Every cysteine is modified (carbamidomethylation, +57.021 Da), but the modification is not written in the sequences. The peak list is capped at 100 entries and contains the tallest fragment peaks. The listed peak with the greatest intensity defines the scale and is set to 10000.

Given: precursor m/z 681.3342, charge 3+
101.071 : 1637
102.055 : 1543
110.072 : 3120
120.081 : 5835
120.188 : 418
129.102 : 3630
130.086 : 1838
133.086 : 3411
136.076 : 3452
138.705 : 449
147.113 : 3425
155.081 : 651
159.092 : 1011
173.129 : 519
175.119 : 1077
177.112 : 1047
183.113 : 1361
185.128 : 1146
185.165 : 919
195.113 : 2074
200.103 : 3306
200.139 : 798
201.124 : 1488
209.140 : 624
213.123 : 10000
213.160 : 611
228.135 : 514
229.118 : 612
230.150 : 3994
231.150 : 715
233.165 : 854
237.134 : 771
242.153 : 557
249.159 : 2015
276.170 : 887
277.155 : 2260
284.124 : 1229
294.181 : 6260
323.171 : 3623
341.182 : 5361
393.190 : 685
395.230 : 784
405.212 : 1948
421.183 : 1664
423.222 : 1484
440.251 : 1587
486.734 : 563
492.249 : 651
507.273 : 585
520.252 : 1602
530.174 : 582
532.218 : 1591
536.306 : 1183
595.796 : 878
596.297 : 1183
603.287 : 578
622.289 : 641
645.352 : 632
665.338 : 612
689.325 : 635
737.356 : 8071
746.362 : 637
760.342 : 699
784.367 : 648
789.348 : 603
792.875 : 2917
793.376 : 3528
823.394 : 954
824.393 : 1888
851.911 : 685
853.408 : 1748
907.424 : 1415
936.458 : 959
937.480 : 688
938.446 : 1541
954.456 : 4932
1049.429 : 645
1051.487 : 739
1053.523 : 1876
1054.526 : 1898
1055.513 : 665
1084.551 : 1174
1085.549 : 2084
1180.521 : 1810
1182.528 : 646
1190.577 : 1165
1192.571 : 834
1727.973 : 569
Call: [Formyl]-LAQVEPGEHVTGMELEFK
Assignment confidence: probable, 85%
Formula: C90H140N22O30S
Monoisotopic mass: 2040.9826 Da
Bonds covered: 13 of 17
Residues the ladder does not order: L1-A2, P6-E8, G12-M13
Matched peaks: [(147.113, "y(1)"), (294.181, "y(2)"), (423.222, "y(3)"), (536.306, "y(4)"), (665.338, "y(5)"), (853.408, "y(7)"), (954.456, "y(8)"), (1053.523, "y(9)"), (1190.577, "y(10)"), (595.796, "y(10)++"), (737.356, "y(13)++"), (213.123, "b(2)"), (341.182, "b(3)"), (440.251, "b(4)"), (689.325, "b(13)++"), (129.102, "y(1)-H2O"), (130.086, "y(1)-NH3"), (276.170, "y(2)-H2O"), (277.155, "y(2)-NH3"), (405.212, "y(3)-H2O"), (936.458, "y(8)-H2O"), (792.875, "y(14)-H2O++"), (195.113, "b(2)-H2O"), (323.171, "b(3)-H2O"), (185.128, "a(2)"), (155.081, "int(PG)"), (173.129, "int(VT-CO)"), (183.113, "int(VT-H2O)"), (200.103, "int(AQ)"), (200.139, "int(QV-CO)"), (201.124, "int(VT)"), (209.140, "int(HV-CO)"), (228.135, "int(QV)"), (229.118, "int(VE)"), (237.134, "int(HV)"), (284.124, "int(EPG)"), (421.183, "int(PGEH)"), (520.252, "int(PGEHV)"), (101.071, "imm. Q"), (102.055, "imm. E"), (110.072, "imm. H"), (120.081, "imm. F"), (596.297, "y(10)++ iso1"), (793.376, "y(14)-H2O++ iso1"), (1054.526, "y(9) iso1")]

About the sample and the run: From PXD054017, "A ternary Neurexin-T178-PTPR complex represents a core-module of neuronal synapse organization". The study covers Mus musculus and Rattus norvegicus. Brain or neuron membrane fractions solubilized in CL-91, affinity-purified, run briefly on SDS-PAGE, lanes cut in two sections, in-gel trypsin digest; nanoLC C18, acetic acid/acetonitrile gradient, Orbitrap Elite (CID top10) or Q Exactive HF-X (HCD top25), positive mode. Digestion enzyme: trypsin.